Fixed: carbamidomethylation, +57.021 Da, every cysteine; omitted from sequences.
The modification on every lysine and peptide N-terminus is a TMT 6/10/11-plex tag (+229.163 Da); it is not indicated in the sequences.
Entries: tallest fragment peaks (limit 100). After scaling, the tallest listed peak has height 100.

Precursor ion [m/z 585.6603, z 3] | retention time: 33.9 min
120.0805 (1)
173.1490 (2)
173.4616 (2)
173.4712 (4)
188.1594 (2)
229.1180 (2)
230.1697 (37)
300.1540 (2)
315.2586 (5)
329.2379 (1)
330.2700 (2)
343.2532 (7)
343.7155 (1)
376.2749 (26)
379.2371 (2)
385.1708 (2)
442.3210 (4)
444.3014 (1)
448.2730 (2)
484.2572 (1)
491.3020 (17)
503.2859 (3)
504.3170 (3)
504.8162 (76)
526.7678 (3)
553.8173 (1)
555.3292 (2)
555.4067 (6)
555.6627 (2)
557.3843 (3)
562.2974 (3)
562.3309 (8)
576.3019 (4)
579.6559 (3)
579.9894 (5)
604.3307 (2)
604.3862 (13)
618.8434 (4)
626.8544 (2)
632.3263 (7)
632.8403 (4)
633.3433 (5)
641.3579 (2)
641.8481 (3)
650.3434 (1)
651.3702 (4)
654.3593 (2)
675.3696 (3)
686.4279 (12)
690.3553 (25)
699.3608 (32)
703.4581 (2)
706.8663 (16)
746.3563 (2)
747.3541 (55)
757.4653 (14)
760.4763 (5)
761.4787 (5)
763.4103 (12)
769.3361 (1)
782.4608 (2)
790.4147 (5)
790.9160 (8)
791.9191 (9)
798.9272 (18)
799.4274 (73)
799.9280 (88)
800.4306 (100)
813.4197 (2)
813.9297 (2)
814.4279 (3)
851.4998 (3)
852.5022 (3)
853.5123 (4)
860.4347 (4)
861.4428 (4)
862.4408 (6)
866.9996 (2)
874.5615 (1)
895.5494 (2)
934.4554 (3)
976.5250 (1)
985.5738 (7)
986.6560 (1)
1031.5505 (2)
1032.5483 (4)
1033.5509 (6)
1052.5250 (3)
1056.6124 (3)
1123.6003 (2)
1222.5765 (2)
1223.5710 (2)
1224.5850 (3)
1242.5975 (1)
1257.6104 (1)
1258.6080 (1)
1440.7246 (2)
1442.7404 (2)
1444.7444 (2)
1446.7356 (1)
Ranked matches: no peptide assigned
Precursor neutral mass: 1753.959 Da

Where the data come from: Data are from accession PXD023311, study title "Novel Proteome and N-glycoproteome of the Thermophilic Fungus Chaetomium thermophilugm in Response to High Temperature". The sample originates from Thermochaetoides thermophila. Sample conditions: strain: CGMCC 3.17990; material: mycelium; medium: CCM medium; time: 3 days growth; temperature: 30, 50 and 55 °C mixed in one TMT set; fraction: 2. Protein cleavage by trypsin. MS instrument: Q Exactive Plus | fragmentation: HCD.